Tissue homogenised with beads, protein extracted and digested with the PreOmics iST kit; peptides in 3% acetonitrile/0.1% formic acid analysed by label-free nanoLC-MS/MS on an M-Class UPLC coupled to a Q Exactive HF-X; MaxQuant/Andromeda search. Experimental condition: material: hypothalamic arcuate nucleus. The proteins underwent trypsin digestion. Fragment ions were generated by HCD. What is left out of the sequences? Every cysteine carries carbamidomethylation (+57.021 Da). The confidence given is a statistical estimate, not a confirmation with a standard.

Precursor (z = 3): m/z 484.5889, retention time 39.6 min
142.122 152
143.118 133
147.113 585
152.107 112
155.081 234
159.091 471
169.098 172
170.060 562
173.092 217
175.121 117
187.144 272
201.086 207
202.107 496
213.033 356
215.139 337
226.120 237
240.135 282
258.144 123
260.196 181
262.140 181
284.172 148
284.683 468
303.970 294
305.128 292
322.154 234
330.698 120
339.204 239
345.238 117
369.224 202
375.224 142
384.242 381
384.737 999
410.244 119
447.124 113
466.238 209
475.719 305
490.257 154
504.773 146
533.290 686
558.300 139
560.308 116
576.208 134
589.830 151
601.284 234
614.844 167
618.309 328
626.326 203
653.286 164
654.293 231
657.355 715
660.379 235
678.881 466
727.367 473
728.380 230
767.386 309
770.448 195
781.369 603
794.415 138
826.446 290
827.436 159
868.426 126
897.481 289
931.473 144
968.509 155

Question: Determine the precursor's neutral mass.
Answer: It is 1450.745 Da, since (m/z − 1.00728) × 3 gives that value.

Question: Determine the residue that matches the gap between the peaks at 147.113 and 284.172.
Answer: The observed gap, 137.059, agrees with the residue mass of histidine (H), 137.059.

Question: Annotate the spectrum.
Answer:
  147.11 y1 +K
  284.17 y2 +H
  727.37 y6
  897.48 y8 +AV
  968.51 y9 +A
  533.29 y10(2+) +P
  215.14 b2 +LT
  187.14 a2
  240.14 int. PAA
  339.20 int. PAAV

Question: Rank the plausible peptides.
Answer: LTGDPAAVTNDIHK
Estimated confidence: 0.99

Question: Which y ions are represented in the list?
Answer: y1, y2, y6, y8, y9 and y10.

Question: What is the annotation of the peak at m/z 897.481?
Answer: That peak, m/z 897.481, is y8: the last 8 residues (AVTNDIHK), charge 1+.

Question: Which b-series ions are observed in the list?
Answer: b2.

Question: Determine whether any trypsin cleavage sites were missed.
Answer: None were missed.